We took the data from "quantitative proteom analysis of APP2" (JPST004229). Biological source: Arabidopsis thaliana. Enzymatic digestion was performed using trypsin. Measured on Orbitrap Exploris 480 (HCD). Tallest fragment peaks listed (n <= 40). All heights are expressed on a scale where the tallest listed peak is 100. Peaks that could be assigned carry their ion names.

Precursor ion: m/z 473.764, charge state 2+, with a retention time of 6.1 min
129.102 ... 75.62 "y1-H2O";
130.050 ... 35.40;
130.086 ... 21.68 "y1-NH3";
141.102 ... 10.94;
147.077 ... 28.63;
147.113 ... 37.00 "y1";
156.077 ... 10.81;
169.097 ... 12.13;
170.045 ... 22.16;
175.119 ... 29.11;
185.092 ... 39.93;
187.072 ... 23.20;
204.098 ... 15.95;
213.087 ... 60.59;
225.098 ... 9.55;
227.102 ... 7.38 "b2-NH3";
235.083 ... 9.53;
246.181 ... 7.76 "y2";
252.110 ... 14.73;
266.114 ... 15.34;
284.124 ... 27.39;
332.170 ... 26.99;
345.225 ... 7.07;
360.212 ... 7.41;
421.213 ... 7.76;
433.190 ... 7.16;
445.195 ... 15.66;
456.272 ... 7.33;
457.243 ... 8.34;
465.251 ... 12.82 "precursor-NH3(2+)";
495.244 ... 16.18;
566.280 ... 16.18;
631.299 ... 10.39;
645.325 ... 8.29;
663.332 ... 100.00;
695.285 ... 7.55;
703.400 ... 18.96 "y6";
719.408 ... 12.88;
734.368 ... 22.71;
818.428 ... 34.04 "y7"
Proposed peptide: KDSIEQVK [98%]
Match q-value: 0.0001
Precursor neutral mass: 945.513 Da
Stretches of unproven order: S3-Q6